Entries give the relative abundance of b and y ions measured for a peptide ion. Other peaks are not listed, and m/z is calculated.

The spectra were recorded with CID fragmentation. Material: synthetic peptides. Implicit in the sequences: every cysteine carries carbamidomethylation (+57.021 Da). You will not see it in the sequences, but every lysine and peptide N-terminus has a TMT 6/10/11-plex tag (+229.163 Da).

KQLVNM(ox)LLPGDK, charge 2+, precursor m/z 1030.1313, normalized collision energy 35
376.276;400 <y1>
587.428;67 <b1>
645.377;1000 <y4>
758.461;133 <y5>
842.497;133 <b11^2>
927.639;133 <b4>
1301.802;133 <b7>
1414.886;733 <b8>
1683.987;333 <b11>

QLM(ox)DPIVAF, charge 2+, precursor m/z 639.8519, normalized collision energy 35
237.123;357 <y2>
336.192;143 <y3>
618.348;214 <b3>
661.356;71 <y6>
733.375;143 <b4>
943.512;714 <b6>
1042.580;1000 <b7>
1113.618;71 <b8>

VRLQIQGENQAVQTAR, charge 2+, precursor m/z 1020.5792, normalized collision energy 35
329.239;40 <b1>
347.204;20 <y3>
444.238;10 <y8^2>
475.262;40 <y4>
485.340;60 <b2>
574.331;60 <y5>
577.348;20 <b8^2>
598.424;30 <b3>
634.370;20 <b9^2>
645.368;60 <y6>
657.842;10 <y12^2>
698.399;110 <b10^2>
726.482;50 <b4>
733.917;240 <b11^2>
773.426;70 <y7>
778.413;10 <y14^2>
783.452;180 <b12^2>
839.566;100 <b5>
847.481;240 <b13^2>
856.464;60 <y15^2>
887.469;370 <y8>
898.005;110 <b14^2>
933.523;230 <b15^2>
967.625;1000 <b6>
1024.646;20 <b7>
1073.533;100 <y10>
1153.689;310 <b8>
1201.592;80 <y11>
1267.732;80 <b9>
1314.676;70 <y12>
1395.791;60 <b10>
1442.735;90 <y13>
1466.828;80 <b11>
1555.819;160 <y14>
1565.896;160 <b12>
1693.955;50 <b13>
1711.920;20 <y15>
1795.002;40 <b14>
1866.039;200 <b15>

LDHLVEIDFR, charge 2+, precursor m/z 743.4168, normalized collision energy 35
322.187;860 <y2>
343.254;80 <b1>
437.214;20 <y3>
458.281;540 <b2>
468.771;50 <b6^2>
514.780;10 <y8^2>
525.313;20 <b7^2>
550.298;110 <y4>
572.293;20 <y9^2>
582.827;90 <b8^2>
595.340;70 <b3>
656.361;40 <b9^2>
679.341;160 <y5>
708.424;110 <b4>
778.409;40 <y6>
807.493;100 <b5>
891.493;50 <y7>
936.535;150 <b6>
1028.552;490 <y8>
1049.619;60 <b7>
1143.579;90 <y9>
1164.646;1000 <b8>
1311.715;60 <b9>

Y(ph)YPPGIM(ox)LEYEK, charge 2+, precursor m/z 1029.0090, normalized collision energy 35
376.276;440 <y1>
473.200;650 <b1>
505.318;130 <y2>
529.276;10 <y6^2>
636.263;1000 <b2>
662.855;10 <y9^2>
668.382;350 <y3>
711.381;190 <y10^2>
733.316;130 <b3>
792.913;80 <y11^2>
797.424;170 <y4>
830.369;20 <b4>
887.390;100 <b5>
910.508;240 <y5>
1000.474;680 <b6>
1057.544;200 <y6>
1147.510;110 <b7>
1170.628;60 <y7>
1227.649;90 <y8>
1260.594;240 <b8>
1324.702;180 <y9>
1389.636;230 <b9>
1421.755;900 <y10>
1552.700;70 <b10>
1584.818;150 <y11>
1681.742;280 <b11>

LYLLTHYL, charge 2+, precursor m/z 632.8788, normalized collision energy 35
295.165;50 <y2>
343.254;10 <b1>
380.224;10 <y6^2>
432.224;130 <y3>
485.800;1000 <b6^2>
533.272;50 <y4>
567.331;980 <b7^2>
619.402;60 <b3>
732.486;170 <b4>
833.533;560 <b5>
922.503;20 <y7>
970.592;150 <b6>

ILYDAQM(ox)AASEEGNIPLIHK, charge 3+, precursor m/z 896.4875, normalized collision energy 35
343.254;82 <b1>
376.276;224 <y1>
418.781;265 <y5^2>
456.338;41 <b2>
475.323;41 <y6^2>
513.335;245 <y2>
560.856;82 <y8^2>
619.402;61 <b3>
625.377;41 <y9^2>
626.419;143 <y3>
689.898;61 <y10^2>
733.414;143 <y11^2>
734.429;163 <b4>
739.503;41 <y4>
768.933;61 <y12^2>
804.451;41 <y13^2>
805.466;82 <b5>
836.556;1000 <y5>
877.969;163 <y14^2>
933.524;122 <b6>
949.640;61 <y6>
977.517;122 <y16^2>
1035.030;41 <y17^2>
1063.682;41 <y7>
1080.560;82 <b7>
1116.562;61 <y18^2>
1120.704;82 <y8>
1151.597;61 <b8>
1156.593;122 <b19^2>
1173.104;61 <y19^2>
1222.634;224 <b9>
1249.747;41 <y9>
1309.666;20 <b10>
1378.789;41 <y10>
1438.708;41 <b11>
1465.821;41 <y11>
1567.751;20 <b12>
1851.900;82 <b15>

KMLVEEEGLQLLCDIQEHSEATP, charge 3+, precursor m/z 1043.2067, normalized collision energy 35
359.738;16 <b2^2>
465.814;16 <b4^2>
587.428;31 <b1>
594.857;47 <b6^2>
641.289;31 <y6>
659.378;78 <b7^2>
687.889;78 <b8^2>
700.312;31 <y12^2>
744.431;125 <b9^2>
756.854;94 <y13^2>
808.460;422 <b10^2>
820.883;31 <y14^2>
831.553;31 <b3>
865.002;735 <b11^2>
877.425;47 <y15^2>
898.390;47 <y8>
921.544;1000 <b12^2>
930.621;62 <b4>
970.457;31 <y17^2>
1001.560;109 <b13^2>
1011.474;578 <y9>
1059.073;78 <b14^2>
1059.664;47 <b5>
1115.615;156 <b15^2>
1126.501;16 <y10>
1179.644;94 <b16^2>
1188.706;16 <b6>
1205.576;16 <y21^2>
1244.166;31 <b17^2>
1271.096;16 <y22^2>
1286.532;62 <y11>
1312.695;16 <b18^2>
1356.211;31 <b19^2>
1399.616;47 <y12>
1420.732;78 <b20^2>
1456.251;109 <b21^2>
1487.854;31 <b9>
1506.775;62 <b22^2>
1512.700;16 <y13>
1640.758;16 <y14>
1728.997;16 <b11>
1842.081;31 <b12>

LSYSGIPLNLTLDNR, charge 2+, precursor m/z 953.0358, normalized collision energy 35
289.162;180 <y2>
343.254;130 <b1>
404.189;30 <y3>
430.286;110 <b2>
517.273;30 <y4>
593.350;130 <b3>
618.321;70 <y5>
680.382;140 <b4>
731.405;60 <y6>
737.403;420 <b5>
738.396;140 <y13^2>
845.448;70 <y7>
850.487;1000 <b6>
1055.584;960 <y9>
1060.624;70 <b8>
1168.668;60 <y10>
1174.667;70 <b9>
1225.690;130 <y11>
1287.751;80 <b10>
1312.722;190 <y12>
1388.799;40 <b11>
1475.785;110 <y13>
1501.883;40 <b12>
1562.817;240 <y14>
1616.910;390 <b13>
1730.953;40 <b14>

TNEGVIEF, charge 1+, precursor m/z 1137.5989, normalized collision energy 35
331.218;10 <b1>
445.261;60 <b2>
574.303;220 <b3>
631.325;290 <b4>
730.393;800 <b5>
843.477;700 <b6>
972.520;1000 <b7>

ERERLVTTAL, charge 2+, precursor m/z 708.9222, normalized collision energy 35
359.213;150 <b1>
387.248;10 <y7^2>
405.234;20 <y4>
457.274;40 <b5^2>
504.303;20 <y5>
506.809;80 <b6^2>
515.314;190 <b2>
529.819;210 <y9^2>
557.333;30 <b7^2>
607.856;140 <b8^2>
617.387;80 <y6>
643.375;1000 <b9^2>
644.357;610 <b3>
773.488;360 <y7>
800.458;60 <b4>
902.531;140 <y8>
1058.632;120 <y9>